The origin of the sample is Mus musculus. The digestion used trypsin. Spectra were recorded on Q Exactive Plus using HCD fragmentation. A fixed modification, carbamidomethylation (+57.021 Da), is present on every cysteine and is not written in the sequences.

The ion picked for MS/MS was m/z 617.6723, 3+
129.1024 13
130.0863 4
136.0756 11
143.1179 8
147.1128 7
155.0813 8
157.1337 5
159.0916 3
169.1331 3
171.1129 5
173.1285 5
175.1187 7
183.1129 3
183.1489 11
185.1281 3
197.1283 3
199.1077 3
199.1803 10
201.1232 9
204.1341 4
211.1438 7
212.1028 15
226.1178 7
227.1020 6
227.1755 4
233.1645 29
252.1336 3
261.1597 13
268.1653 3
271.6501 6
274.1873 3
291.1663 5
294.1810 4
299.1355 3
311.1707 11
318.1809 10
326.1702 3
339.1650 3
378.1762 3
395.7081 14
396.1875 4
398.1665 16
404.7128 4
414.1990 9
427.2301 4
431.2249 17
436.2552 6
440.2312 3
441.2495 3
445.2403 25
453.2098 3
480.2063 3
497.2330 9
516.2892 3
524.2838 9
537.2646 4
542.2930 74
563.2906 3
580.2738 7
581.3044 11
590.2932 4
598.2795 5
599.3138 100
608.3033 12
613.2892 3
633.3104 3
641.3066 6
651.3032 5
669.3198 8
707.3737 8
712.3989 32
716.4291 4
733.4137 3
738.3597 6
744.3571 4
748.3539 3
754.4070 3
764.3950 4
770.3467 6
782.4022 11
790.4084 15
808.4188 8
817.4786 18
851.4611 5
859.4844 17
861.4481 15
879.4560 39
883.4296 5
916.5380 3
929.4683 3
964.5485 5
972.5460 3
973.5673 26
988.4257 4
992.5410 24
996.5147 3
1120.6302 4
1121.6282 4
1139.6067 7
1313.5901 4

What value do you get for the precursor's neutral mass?
The value is 1849.995 Da, the product of (m/z − 1.00728) and 3.

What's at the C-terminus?
It is lysine (K).

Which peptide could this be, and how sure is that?
PLPQGDVTALFLGPPGSGK
Confidence: 99%

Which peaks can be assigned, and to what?
129.1024 y_1-H2O+
130.0863 y_1-NH3+
143.1179 internal LG-CO
147.1128 y_1+
155.0813 internal GP
157.1337 internal AL-CO
171.1129 internal LG
173.1285 internal VT-CO
183.1129 internal VT-H2O
183.1489 a_2+
185.1281 internal AL
201.1232 internal VT
204.1341 y_2+
211.1438 b_2+
226.1178 internal PQ
233.1645 internal LF-CO
252.1336 internal GPP
261.1597 internal LF
268.1653 internal LGP
271.6501 y_6++
291.1663 y_3+
299.1355 internal PGSG
318.1809 internal FLG
339.1650 internal PPGS
396.1875 internal PPGSG
398.1665 internal PQGD
427.2301 y_5-H2O+
436.2552 b_4+
445.2403 y_5+
497.2330 internal PQGDV
524.2838 y_6-H2O+
542.2930 y_6+
581.3044 y_7-H2O+
590.2932 b_6-H2O+
598.2795 internal PQGDVT
599.3138 y_7+
608.3033 b_6+
707.3737 b_7+
712.3989 y_8+
790.4084 b_8-H2O+
808.4188 b_8+
851.4611 a_9+
861.4481 b_9-H2O+
879.4560 b_9+
964.5485 a_10+
972.5460 y_10+
992.5410 b_10+
1139.6067 b_11+

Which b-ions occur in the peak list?
b2, b4, b6, b7, b8, b9, b10 and b11.

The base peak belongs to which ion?
The peak at m/z 599.3138 is the ion y_7+, which here means the last 7 residues (GPPGSGK), charge 1+.

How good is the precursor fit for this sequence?
From the calculated m/z, 617.6719, an error of +0.7 ppm follows.

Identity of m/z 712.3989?
Peak at m/z 712.3989, assigned y_8+: the last 8 residues (LGPPGSGK), charge 1+.